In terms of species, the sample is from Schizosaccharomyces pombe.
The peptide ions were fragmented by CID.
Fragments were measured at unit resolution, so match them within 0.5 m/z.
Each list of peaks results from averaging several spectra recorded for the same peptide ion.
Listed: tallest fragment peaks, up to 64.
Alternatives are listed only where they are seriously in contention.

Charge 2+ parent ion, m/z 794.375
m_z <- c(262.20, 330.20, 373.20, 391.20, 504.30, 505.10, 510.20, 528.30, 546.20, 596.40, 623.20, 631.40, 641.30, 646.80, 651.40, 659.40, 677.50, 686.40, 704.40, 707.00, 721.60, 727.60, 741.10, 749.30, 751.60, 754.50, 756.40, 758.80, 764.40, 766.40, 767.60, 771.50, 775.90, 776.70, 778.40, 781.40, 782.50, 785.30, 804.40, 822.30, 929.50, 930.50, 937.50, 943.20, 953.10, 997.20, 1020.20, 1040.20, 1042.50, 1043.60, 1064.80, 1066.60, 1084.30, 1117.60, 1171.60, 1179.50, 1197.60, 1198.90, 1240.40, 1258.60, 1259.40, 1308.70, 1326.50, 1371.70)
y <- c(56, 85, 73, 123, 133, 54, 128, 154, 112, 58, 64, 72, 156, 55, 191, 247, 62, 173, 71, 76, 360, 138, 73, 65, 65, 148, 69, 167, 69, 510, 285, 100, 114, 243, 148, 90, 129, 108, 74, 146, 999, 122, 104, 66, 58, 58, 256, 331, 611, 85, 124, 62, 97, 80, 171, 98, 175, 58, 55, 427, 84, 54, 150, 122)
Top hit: SEISEIYDFLEDK
How sure: secure, 99%
Runners-up: none found
Molecular formula: C71H106N14O27 | Share of listed intensity explained: 63% | Cleavages seen: 10 of 12
Peak assignments: y2 (262.20), y3 (391.20), y4 (504.30), y5 (651.40), y6 (766.40), y7 (929.50), y8 (1042.50), y9 (1171.60), y10 (1258.60), y11 (1371.70), y11^2 (686.40), b3 (330.20), b5 (546.20), b6 (659.40), b7 (822.30), b8 (937.50), b10 (1197.60), b11 (1326.50), y3-H2O (373.20), y6-NH3 (749.30), y11-H2O^2 (677.50), b5-H2O (528.30), b6-H2O (641.30), b7-H2O (804.40), b9-H2O (1066.60), b10-H2O (1179.50), b11-H2O (1308.70), a6 (631.40), prec-H2O^2 (785.30), y4+i (505.10), y6+i (767.60), y7+i (930.50), y8+i (1043.60), y10+i (1259.40)